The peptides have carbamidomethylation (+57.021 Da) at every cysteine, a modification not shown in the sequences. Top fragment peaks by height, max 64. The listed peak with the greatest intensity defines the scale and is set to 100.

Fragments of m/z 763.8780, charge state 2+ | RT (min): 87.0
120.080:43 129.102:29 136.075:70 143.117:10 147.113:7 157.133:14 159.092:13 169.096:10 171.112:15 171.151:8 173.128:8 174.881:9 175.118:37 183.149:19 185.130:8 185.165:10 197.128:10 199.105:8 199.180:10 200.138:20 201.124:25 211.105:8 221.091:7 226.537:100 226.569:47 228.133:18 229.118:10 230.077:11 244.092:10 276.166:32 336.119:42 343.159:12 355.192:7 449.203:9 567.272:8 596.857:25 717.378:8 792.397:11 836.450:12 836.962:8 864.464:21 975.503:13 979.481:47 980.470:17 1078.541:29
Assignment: YGDLVDFNVLDTR 99%
Chemical formula: C68H103N17O23
Precursor mass error: +0.1 ppm
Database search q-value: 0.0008
Order taken from the database: Y1-G2, N8-D11
Ions assigned:
120.080 immonium F
136.075 immonium Y
175.118 y(1)
221.091 b(2)
276.166 y(2)
336.119 b(3)
449.203 b(4)
717.378 y(6)
864.464 y(7)
979.481 y(8)
1078.541 y(9)

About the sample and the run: Sample details: material: tomb wall material. The digest was prepared with trypsin. The mass spectrometer was Orbitrap Exploris 480.